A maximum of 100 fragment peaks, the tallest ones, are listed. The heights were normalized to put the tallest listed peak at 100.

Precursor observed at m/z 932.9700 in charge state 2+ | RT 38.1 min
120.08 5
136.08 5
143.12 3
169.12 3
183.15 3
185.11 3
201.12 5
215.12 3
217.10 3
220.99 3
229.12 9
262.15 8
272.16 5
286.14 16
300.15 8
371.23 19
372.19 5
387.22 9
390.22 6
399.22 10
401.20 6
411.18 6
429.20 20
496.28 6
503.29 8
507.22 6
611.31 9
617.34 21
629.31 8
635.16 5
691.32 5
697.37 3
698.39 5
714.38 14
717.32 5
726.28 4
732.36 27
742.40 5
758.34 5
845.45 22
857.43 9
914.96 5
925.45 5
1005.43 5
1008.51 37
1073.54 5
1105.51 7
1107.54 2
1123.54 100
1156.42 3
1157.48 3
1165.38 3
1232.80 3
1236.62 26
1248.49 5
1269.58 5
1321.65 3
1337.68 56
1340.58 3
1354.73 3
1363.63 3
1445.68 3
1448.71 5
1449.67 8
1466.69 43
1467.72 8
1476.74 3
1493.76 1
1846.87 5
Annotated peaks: y2 at 262.15, y3 at 390.22, y4 at 503.29, y5 at 617.34, y6 at 732.36, y7 at 845.45, y8 at 1008.51, y9 at 1123.54, y10 at 1236.62, y11 at 1337.68, y12 at 1466.69, b2 at 229.12, b3 at 286.14, b4 at 399.22, b6 at 629.31, b7 at 742.40, b8 at 857.43, y3-H2O at 372.19, y9-H2O at 1105.51, y12-H2O at 1448.71, y12-NH3 at 1449.67, b6-H2O at 611.31, a2 at 201.12, a4 at 371.23, int. EGLE at 429.20, imm. Y at 136.08
Hits: {"VEGLETLDYLDNLQSR": "99%"}
Modified residues: none
Formula: C80H129N21O30
Theoretical neutral mass: 1863.9214 Da
Intensity explained: 72%
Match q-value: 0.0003
Measured neutral mass: 1863.925 Da
Residues whose order the peaks leave open: V1-E2, S15-R16

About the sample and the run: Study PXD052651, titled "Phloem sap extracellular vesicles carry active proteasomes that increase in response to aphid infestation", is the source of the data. This sample is of Cucumis melo var. momordica origin. The sample: material: phloem sap extracellular vesicles. The proteins had been digested by trypsin. Mass spectrometer: TripleTOF 5600.